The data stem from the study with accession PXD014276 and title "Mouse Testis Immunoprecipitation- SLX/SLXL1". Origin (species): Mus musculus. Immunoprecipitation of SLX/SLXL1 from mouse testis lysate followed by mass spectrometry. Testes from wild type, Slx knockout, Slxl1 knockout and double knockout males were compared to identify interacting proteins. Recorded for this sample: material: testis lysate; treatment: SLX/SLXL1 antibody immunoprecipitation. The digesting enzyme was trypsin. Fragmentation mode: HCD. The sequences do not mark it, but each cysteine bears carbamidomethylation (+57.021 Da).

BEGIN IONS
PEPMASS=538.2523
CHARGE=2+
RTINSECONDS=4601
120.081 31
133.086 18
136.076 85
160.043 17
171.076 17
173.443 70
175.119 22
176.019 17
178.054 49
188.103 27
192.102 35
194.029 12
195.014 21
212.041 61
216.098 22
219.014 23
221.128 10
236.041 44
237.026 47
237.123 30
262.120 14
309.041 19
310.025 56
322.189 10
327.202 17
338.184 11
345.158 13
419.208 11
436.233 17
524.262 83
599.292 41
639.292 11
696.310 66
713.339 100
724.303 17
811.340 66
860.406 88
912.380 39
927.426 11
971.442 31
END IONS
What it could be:
  NTFNYNFR [very strong]
Molecular formula: C49H66N14O14 | Calculated monoisotopic mass: 1074.4883 Da | Intensity explained: 39% | Backbone bonds with an ion: 6 of 7 | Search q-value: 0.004 | Taxon: Mus musculus
Annotation: 120.08: Imm-F, 136.08: Imm-Y, 175.12: y1, 188.10: a2, 216.10: b2, 322.19: y2, 345.16: b3-H2O, 419.21: y3-NH3, 436.23: y3, 599.29: y4, 696.31: y5-NH3, 713.34: y5, 860.41: y6